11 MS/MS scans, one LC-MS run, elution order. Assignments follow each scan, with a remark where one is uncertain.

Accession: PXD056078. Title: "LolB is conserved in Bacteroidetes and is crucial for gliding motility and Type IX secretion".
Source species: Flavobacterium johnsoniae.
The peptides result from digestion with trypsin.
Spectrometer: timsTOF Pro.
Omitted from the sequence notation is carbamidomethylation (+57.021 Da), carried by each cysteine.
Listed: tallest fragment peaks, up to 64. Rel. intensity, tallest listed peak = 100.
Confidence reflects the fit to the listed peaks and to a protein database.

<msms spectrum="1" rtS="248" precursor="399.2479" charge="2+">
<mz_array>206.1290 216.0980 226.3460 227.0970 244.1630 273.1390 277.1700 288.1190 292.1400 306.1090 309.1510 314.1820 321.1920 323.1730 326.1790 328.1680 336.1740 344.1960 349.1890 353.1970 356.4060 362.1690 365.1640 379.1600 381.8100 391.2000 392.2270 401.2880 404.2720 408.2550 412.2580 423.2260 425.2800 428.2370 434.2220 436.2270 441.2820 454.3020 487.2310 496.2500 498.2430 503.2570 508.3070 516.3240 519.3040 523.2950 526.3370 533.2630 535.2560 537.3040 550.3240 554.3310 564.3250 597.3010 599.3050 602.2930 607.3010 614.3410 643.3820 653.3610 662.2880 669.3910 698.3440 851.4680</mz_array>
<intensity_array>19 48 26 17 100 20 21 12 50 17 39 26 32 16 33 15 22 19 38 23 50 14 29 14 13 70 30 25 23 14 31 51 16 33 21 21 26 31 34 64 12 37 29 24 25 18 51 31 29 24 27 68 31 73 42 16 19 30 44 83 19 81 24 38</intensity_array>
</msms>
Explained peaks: none
Best hit: no reliable match

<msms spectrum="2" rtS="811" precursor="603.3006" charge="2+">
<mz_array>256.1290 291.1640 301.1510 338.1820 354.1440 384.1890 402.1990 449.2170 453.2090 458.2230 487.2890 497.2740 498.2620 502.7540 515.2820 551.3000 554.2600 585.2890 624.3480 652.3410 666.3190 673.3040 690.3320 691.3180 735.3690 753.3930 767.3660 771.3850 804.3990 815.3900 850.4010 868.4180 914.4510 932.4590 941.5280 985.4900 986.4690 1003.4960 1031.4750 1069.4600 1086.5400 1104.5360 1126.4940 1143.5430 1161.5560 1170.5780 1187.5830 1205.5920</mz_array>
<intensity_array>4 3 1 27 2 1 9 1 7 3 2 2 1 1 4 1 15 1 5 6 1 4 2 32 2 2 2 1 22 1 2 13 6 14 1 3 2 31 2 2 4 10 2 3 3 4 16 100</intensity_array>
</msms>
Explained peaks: none
Best hit: no reliable match
Part of the spectrum fits: TTAQIHTNYR, charge 2, m/z 602.81; its peaks: y2 338.1820, b4 402.1990, b5 515.2820, b6 652.3410, y5 690.3320, b7 753.3930

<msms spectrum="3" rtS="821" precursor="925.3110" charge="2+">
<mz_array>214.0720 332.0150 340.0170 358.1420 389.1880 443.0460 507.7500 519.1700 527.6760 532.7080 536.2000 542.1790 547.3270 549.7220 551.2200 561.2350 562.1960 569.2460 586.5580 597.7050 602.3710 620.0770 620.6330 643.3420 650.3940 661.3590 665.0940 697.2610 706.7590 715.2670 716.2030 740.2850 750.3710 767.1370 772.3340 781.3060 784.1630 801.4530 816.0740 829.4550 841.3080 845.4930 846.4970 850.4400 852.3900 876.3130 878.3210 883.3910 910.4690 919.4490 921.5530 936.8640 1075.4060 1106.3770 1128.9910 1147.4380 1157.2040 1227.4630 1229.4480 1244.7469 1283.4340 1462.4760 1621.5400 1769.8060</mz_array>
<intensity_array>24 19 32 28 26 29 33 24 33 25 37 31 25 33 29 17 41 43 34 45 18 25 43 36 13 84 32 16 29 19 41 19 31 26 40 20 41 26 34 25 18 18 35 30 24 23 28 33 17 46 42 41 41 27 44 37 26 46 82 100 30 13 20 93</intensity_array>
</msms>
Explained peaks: none
Best hit: not identified

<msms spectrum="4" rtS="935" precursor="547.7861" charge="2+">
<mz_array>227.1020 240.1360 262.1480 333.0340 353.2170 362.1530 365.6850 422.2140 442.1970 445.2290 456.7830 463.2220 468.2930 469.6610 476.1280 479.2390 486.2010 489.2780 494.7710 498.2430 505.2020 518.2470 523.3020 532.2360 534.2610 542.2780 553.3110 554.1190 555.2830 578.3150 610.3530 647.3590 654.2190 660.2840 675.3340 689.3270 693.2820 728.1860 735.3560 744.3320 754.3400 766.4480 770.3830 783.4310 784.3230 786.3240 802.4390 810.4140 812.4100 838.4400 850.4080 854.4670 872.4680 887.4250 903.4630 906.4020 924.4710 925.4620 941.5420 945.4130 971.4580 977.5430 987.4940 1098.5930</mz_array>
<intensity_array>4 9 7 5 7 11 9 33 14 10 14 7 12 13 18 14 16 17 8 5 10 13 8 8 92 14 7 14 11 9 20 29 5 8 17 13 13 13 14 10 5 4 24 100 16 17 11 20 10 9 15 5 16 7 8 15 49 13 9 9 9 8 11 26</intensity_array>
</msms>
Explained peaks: {"262.1480": "y2", "445.2290": "y8-NH3^2+", "647.3590": "b6"}
Best hit: TSKMKADASR (0.25)

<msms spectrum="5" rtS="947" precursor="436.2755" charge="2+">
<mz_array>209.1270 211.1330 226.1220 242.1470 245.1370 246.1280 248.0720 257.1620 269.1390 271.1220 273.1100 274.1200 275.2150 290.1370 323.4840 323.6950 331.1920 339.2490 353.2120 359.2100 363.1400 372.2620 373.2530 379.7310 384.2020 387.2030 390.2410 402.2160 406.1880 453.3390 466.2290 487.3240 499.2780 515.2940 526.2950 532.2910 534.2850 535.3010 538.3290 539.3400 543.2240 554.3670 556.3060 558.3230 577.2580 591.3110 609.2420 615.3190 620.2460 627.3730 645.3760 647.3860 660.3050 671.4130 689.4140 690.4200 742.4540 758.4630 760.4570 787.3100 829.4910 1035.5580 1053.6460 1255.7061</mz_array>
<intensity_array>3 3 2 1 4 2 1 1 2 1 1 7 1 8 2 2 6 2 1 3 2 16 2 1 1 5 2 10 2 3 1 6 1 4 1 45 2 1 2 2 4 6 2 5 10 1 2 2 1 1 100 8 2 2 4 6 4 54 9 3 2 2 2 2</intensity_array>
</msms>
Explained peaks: {"246.1280": "int. IC-CO", "274.1200": "int. IC", "372.2620": "y3", "379.7310": "y6^2+", "402.2160": "int. ICK", "532.2910": "y4", "645.3760": "y5", "758.4630": "y6"}
Best hit: IIICKPK (0.55)

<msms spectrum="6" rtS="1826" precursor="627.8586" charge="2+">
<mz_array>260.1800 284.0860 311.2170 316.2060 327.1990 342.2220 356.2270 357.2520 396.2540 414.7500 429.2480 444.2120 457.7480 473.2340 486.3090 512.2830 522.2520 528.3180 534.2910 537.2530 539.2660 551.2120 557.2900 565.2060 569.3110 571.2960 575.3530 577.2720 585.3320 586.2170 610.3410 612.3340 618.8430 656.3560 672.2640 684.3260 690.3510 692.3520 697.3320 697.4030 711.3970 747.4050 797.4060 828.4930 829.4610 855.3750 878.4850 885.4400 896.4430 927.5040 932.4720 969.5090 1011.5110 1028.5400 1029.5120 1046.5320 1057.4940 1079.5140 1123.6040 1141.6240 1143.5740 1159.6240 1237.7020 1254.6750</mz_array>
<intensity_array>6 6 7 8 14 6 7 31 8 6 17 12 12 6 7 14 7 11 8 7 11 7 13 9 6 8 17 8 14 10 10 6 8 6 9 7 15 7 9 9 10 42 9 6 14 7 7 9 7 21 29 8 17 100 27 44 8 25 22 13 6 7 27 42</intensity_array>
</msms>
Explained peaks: none
Best hit: unknown

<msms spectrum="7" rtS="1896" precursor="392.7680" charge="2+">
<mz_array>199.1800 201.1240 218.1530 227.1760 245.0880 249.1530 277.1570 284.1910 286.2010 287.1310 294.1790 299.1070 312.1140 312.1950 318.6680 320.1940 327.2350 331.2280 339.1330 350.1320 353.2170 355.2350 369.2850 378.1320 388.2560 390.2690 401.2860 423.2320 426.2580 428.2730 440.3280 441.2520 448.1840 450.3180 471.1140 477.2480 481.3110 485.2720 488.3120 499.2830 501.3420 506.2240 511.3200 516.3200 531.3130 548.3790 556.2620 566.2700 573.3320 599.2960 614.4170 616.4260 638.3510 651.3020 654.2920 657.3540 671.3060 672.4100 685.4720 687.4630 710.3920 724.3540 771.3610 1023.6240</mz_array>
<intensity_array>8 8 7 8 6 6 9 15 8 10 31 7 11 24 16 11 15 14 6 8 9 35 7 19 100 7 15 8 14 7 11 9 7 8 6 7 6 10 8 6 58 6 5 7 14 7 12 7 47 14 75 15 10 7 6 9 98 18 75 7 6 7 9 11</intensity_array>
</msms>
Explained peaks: {"201.1240": "y2-NH3", "218.1530": "y2", "331.2280": "y3", "355.2350": "int. AIIG", "388.2560": "y4", "501.3420": "y5", "614.4170": "y6", "685.4720": "y7"}
Best hit: VAIIGIAK (0.95)
Monoisotopic mass: 783.5218 Da | Error: -0.5 ppm | Intensity explained: 35% | Protein's organism: Flavobacterium johnsoniae

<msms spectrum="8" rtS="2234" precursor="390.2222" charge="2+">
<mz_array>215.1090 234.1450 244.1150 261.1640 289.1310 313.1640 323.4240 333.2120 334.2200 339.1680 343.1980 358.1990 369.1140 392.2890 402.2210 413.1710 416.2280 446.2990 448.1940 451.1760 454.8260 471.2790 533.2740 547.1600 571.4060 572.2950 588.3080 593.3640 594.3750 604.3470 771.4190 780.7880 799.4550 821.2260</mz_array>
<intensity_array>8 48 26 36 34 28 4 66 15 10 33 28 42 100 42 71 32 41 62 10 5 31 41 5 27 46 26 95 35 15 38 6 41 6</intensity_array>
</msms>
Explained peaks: none
Best hit: no reliable match

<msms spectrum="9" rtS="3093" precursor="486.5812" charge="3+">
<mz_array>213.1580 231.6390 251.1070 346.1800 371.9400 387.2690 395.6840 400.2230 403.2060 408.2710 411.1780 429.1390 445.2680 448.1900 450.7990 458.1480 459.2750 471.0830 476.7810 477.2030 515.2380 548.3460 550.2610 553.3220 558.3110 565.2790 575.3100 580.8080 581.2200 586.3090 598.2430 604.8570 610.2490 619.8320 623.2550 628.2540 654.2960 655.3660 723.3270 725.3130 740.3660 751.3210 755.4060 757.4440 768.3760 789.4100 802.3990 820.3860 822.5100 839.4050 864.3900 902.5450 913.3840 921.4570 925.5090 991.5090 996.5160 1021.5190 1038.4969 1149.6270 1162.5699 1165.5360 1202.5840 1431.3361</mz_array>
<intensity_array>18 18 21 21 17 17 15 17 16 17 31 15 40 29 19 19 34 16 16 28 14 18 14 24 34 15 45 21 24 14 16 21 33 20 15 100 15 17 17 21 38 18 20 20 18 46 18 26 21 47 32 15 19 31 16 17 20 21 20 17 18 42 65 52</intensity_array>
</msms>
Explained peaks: none
Best hit: no peptide assigned

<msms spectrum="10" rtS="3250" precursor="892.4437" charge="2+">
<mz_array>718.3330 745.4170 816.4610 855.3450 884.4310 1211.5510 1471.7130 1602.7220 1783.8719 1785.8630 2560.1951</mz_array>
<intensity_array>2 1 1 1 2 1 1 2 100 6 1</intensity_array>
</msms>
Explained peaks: none
Best hit: no confident match

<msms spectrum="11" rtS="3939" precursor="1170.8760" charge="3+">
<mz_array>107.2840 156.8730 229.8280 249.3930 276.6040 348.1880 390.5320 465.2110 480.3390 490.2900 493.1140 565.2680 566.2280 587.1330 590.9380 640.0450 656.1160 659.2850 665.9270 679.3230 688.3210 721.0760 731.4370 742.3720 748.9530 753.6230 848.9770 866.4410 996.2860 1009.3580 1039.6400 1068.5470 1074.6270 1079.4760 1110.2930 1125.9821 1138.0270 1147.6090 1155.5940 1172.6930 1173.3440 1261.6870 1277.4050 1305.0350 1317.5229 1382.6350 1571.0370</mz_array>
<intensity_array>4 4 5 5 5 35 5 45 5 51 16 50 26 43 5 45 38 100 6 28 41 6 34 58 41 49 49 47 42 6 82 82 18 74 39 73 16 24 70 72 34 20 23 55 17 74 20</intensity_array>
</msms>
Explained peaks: none
Best hit: none found